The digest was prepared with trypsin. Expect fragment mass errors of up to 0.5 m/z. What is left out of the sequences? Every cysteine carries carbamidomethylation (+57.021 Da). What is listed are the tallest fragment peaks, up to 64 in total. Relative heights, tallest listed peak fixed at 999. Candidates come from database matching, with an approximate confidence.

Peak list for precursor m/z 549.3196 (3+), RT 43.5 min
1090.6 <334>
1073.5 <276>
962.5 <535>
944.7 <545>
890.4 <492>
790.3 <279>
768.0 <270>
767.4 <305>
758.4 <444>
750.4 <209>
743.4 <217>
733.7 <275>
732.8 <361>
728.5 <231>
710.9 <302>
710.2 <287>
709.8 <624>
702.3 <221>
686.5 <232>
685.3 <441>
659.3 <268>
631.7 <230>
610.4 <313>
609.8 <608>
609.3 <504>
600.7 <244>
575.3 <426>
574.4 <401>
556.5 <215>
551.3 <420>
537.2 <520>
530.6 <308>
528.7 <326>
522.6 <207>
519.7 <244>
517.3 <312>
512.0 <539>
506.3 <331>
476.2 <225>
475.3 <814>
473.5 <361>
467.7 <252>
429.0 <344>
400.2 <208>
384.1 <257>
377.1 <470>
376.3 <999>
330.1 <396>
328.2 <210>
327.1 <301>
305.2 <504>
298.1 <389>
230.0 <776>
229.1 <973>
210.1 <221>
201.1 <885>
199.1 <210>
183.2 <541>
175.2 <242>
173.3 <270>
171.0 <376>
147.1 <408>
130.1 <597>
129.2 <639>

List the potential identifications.
IDTVKKATSQVVAGTK
Estimated probability: 99%

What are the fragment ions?
147.1 -> y1, 305.2 -> y3, 376.3 -> y4, 475.3 -> y5, 574.4 -> y6, 702.3 -> y7, 890.4 -> y9, 609.8 -> y12^2, 659.3 -> y13^2, 709.8 -> y14^2, 512.0 -> y15^3, 229.1 -> b2, 330.1 -> b3, 685.3 -> b6, 537.2 -> b10^2, 750.4 -> b15^2, 201.1 -> a2, 728.5 -> a7, 476.2 -> y5+i, 686.5 -> b6+i

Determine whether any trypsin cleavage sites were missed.
2 in total, after K5 and K6.